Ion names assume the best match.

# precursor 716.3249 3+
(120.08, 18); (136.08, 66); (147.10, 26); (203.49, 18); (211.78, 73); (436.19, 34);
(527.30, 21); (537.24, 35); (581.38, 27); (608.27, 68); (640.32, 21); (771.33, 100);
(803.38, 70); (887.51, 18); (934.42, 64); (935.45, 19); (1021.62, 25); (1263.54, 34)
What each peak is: 436.19 -> y3 +C[+57.0215]EK, 537.24 -> y4 +T, 608.27 -> y5 +A, 771.33 -> y6 +Y, 640.32 -> b6, 803.38 -> b7 +Y, 934.42 -> b8 +M, 1263.54 -> b11 +VDD, 120.08 -> immonium F, 136.08 -> immonium Y
Likeliest peptide: NFGHLAYMVDDIYATC[+57.0215]EK (probable, 90%)
Modified residues: carbamidomethylation on C16
Molecular formula: C95H139N23O30S2
Mass error: +1.4 ppm
Explained intensity: 69%
Bonds covered: 8 of 17
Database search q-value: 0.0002
Protein match: Aldoketomutase (gloA, Q57CM6)
Location: 77-94
Measured neutral mass: 2145.953 Da
Residues the ladder does not order: N1-A6, V9-D11, C16-K18

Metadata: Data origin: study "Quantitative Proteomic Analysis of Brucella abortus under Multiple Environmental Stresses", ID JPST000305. The specimen is from Brucella abortus. Sample conditions: strain: 104-M; material: cells. For digestion, trypsin was used. MS/MS acquired on Q Exactive.